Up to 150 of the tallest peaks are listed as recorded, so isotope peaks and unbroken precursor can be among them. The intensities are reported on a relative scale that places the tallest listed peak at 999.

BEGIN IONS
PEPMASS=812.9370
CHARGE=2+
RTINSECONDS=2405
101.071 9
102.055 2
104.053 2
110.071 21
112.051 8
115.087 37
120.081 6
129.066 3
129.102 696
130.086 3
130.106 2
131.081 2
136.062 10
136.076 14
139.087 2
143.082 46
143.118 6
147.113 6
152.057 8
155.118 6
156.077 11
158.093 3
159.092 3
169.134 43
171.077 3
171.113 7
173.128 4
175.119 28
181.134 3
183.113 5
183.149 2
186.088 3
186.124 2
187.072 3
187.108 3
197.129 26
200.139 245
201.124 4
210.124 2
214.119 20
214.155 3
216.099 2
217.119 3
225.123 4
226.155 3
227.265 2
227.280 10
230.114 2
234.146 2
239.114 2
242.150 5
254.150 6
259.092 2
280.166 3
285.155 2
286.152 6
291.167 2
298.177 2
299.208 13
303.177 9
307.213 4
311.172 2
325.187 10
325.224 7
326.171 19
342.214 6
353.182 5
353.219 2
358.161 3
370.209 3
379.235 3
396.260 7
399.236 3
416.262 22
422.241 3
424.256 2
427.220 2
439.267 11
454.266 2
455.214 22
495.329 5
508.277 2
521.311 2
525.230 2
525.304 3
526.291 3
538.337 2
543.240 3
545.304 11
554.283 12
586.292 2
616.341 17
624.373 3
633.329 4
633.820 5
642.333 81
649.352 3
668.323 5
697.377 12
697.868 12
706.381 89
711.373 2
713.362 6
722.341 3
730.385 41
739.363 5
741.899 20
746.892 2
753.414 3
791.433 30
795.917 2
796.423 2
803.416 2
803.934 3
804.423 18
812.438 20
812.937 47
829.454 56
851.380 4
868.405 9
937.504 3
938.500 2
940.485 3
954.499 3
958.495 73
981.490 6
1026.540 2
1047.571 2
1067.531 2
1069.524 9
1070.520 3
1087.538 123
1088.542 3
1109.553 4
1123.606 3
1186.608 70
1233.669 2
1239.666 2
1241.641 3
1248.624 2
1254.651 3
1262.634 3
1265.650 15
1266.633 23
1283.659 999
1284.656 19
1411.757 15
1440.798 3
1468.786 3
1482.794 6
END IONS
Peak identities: 101.071 -> imm(Q), 102.055 -> imm(E), 115.087 -> a1, 143.082 -> b1, 158.093 -> y1-NH3, 169.134 -> internal PV-CO, 175.119 -> y1, 186.088 -> internal NA, 186.124 -> a2, 197.129 -> internal PV, 200.139 -> internal AK, 214.119 -> b2, 214.155 -> internal IQ-CO, 226.155 -> internal KP, 242.150 -> internal IQ, 259.092 -> internal EE, 285.155 -> internal VNA, 286.152 -> y2-NH3, 303.177 -> y2, 325.187 -> b3-NH3, 325.224 -> internal KPV, 326.171 -> internal PVE, 342.214 -> b3, 358.161 -> internal VEE, 396.260 -> internal AKPV, 399.236 -> y3-NH3, 416.262 -> y3, 422.241 -> b4-NH3, 439.267 -> b4, 454.266 -> internal KPVE, 455.214 -> internal PVEE, 521.311 -> b5-NH3, 538.337 -> b5, 545.304 -> y4, 554.283 -> internal PVEEV, 616.341 -> y5, 633.329 -> y11-H2O++, 633.820 -> y11-NH3++, 642.333 -> y11++, 668.323 -> internal PVEEVN, 697.377 -> y12-H2O++, 697.868 -> y12-NH3++, 706.381 -> y12++, 713.362 -> y6-NH3, 730.385 -> y6, 741.899 -> y13++, 796.423 -> b7, 803.934 -> precursor-H2O++, 804.423 -> precursor-NH3++, 812.937 -> precursor++, 829.454 -> y7, 940.485 -> y8-H2O, 958.495 -> y8, 1069.524 -> y9-H2O, 1070.520 -> y9-H2O 13C, 1087.538 -> y9, 1088.542 -> y9 13C, 1186.608 -> y10, 1265.650 -> y11-H2O, 1266.633 -> y11-NH3, 1283.659 -> y11, 1284.656 -> y11 13C, 1411.757 -> y12, 1482.794 -> y13
First choice: (+43.01)-VAKPVEEVNAEIQR - 0.90
PTMs: carbamylation on the N-terminus
Chemical formula: C69H117N21O24
Calculated monoisotopic mass: 1623.8580 Da
Mass error: +0.9 ppm
Cleavages seen: 13 of 13
Neutral mass: 1623.859 Da
Order taken from the database: none

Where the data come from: Cleavage enzyme: trypsin. Dissociation method: HCD.